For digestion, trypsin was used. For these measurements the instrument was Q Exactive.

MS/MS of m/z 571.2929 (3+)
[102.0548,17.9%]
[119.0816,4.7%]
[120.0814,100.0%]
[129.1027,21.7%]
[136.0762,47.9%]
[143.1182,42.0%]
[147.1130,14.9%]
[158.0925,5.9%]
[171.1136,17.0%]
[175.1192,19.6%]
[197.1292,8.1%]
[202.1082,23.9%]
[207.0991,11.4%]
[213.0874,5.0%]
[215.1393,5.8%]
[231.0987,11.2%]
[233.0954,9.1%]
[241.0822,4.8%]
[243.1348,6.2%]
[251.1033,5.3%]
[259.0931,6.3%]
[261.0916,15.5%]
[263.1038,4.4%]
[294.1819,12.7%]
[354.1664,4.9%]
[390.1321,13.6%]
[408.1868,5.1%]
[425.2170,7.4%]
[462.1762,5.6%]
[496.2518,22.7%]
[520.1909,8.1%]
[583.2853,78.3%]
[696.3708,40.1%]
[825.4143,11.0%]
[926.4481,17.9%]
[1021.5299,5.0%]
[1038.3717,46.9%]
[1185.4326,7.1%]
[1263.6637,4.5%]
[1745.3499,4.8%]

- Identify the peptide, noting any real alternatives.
  1. AVMEELLTELSASYR	99%

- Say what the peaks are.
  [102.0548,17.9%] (immonium E)
[119.0816,4.7%] (?)
[120.0814,100.0%] (?)
[129.1027,21.7%] (?)
[136.0762,47.9%] (immonium Y)
[143.1182,42.0%] (a2)
[147.1130,14.9%] (?)
[158.0925,5.9%] (y1-NH3)
[171.1136,17.0%] (b2)
[175.1192,19.6%] (y1)
[197.1292,8.1%] (int(LT-H2O))
[202.1082,23.9%] (?)
[207.0991,11.4%] (?)
[213.0874,5.0%] (int(TE-H2O))
[215.1393,5.8%] (int(LT))
[231.0987,11.2%] (int(TE))
[233.0954,9.1%] (int(ME-CO))
[241.0822,4.8%] (int(EE-H2O))
[243.1348,6.2%] (int(EL))
[251.1033,5.3%] (int(SY))
[259.0931,6.3%] (int(EE))
[261.0916,15.5%] (int(ME))
[263.1038,4.4%] (?)
[294.1819,12.7%] (?)
[354.1664,4.9%] (?)
[390.1321,13.6%] (int(MEE))
[408.1868,5.1%] (y3-NH3)
[425.2170,7.4%] (y3)
[462.1762,5.6%] (?)
[496.2518,22.7%] (y4)
[520.1909,8.1%] (?)
[583.2853,78.3%] (y5)
[696.3708,40.1%] (y6)
[825.4143,11.0%] (y7)
[926.4481,17.9%] (?)
[1021.5299,5.0%] (y9-H2O)
[1038.3717,46.9%] (?)
[1185.4326,7.1%] (?)
[1263.6637,4.5%] (y11-H2O)
[1745.3499,4.8%] (?)

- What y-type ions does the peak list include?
  y1, y3, y4, y5, y6 and y7.

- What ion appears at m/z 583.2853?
  m/z 583.2853 is labelled y5, which refers to the last 5 residues (SASYR), charge 1+.

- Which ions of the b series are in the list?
  b2.

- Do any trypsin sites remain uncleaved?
  No.